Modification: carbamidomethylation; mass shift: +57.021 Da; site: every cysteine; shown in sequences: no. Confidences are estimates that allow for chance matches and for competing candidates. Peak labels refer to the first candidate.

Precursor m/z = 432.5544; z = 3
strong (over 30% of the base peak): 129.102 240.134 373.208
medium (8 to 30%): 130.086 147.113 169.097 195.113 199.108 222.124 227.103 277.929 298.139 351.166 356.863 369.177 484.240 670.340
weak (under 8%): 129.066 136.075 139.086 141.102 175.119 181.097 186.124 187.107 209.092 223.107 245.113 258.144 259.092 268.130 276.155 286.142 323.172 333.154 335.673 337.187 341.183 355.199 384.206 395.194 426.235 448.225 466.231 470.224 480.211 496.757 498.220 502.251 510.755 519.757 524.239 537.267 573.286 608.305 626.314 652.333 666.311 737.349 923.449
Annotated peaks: y1 147.113; y2 276.155; y3 373.208; y3^2 187.107; y4 502.251; y5 573.286; y6 670.340; y6^2 335.673; b2 240.134; b3 369.177; b4 498.220; b5 626.314; b8 923.449; b9^2 510.755; y1-H2O 129.102; y1-NH3 130.086; y2-H2O 258.144; y3-H2O 355.199; y4-H2O 484.240; y6-H2O 652.333; y9-H2O^2 519.757; b2-H2O 222.124; b2-NH3 223.107; b3-H2O 351.166; b4-H2O 480.211; b5-H2O 608.305; a3 341.183; a4 470.224; int(PA-CO) 141.102; int(PA) 169.097; int(EP-CO) 199.108; int(EP-H2O) 209.092; int(EP) 227.103; int(EE) 259.092; int(PAE) 298.139; int(PAEP) 395.194; int(EKPA) 426.235; int(PAEPE) 524.239
Assignment: [Gln->pyro-Glu]-QKEEKPAEPEK [99%]
PTMs: cyclisation to pyroglutamate on the N-terminus | Calculated mass: 1294.6405 Da | Explained intensity: 85% | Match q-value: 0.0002 | Organism: Treponema denticola | Residues the ladder does not order: Q1-K2

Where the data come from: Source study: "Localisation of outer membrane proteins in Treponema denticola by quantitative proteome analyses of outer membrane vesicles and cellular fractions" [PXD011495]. Sample origin: Treponema denticola ATCC 35405. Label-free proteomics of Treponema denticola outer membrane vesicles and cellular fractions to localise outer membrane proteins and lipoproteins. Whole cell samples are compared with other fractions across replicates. Sample details: strain: ATCC 35405. Digestion was done with trypsin. Instrument for these spectra: Q Exactive.